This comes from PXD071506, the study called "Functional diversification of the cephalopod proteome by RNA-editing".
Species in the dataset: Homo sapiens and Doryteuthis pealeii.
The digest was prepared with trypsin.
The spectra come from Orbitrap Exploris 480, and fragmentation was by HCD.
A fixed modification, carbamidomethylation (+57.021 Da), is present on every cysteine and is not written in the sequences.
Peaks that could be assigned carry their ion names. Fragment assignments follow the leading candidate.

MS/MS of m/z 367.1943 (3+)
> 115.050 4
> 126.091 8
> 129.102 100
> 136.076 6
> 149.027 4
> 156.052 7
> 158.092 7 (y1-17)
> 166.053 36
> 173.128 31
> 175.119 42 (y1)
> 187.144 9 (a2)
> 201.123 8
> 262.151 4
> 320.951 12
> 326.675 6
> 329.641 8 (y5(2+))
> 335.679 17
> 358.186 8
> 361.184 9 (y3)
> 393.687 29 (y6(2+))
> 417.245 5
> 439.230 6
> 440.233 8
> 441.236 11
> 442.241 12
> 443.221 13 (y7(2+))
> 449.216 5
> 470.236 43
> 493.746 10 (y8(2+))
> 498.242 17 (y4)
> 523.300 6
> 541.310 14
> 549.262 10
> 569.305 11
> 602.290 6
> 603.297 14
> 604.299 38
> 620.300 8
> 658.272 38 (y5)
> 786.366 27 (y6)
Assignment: ITVKCHGER
Probability correct: 0.99
Mods: only the fixed ones; Molecular formula: C45H78N16O14S; Error: +0.6 ppm; Share of listed intensity explained: 32%; Cleavages seen: 7 of 8; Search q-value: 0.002; Protein: Na+/K+ ATPase beta subunit (A4LAB0); Order taken from the database: G7-E8